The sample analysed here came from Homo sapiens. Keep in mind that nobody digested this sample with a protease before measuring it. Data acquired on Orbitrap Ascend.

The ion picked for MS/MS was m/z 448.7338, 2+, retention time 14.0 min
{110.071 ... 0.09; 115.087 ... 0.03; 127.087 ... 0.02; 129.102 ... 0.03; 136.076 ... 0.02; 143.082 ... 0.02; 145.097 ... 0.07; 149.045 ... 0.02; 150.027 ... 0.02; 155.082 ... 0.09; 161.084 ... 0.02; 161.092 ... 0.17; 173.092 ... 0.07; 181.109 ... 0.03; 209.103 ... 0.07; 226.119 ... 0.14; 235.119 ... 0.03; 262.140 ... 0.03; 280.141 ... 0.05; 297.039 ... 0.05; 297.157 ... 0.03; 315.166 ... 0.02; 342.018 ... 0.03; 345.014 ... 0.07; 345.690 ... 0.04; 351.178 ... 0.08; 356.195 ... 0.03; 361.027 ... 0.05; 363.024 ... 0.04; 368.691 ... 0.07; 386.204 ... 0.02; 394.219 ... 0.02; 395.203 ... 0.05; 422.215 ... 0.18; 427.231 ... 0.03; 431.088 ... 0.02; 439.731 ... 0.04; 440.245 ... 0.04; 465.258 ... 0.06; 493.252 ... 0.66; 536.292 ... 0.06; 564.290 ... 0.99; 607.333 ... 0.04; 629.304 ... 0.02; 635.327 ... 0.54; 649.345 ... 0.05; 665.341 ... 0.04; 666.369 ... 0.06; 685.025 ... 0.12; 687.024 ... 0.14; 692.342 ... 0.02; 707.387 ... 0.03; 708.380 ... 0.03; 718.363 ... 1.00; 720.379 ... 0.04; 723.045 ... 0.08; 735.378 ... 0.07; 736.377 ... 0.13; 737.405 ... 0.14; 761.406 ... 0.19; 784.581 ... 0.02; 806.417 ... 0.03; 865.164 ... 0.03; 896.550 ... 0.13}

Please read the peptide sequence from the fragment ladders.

The precursor appears at m/z 448.7338 with charge 2+; its neutral mass is 895.453 Da.

b series, N-terminal residue first, counted from a proton (1.007):
b2 209.103: +208.096 = perhaps A + H (order unknown)
b3 280.141: +71.038 = A
b4 351.178: +71.037 = A
b5 422.215: +71.037 = A
b6 493.252: +71.037 = A
b7 564.290: +71.038 = A
b8 665.341: +101.051 = T
b9 736.377: +71.036 = A
Gap from the last b ion to MH+ - H2O: 142.07 = a mass that would fit A + A

Together the steps give [208.096 Da]AAAAATA[142.07 Da], with each open stretch written as its mass.

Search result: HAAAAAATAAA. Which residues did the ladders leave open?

HA accounts for the 208.096 gap (calc. 208.096).
AA accounts for the 142.07 gap (calc. 142.074).
Whole peptide: calculated 895.451 Da, measured 895.453.

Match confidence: confident, 99%
Annotated peaks:
mz,ion
110.071,imm(H)
143.082,y2-H2O
145.097,internal AT-CO
155.082,internal AT-H2O
161.092,y2
173.092,internal AT
181.109,a2
209.103,b2
280.141,b3
315.166,y4-H2O
351.178,b4
368.691,b9^2+
386.204,y5-H2O
394.219,a5
395.203,b10-H2O^2+
422.215,b5
439.731,parent-H2O^2+
465.258,a6
493.252,b6
536.292,a7
564.290,b7
665.341,b8
708.380,a9
718.363,b9-H2O
736.377,b9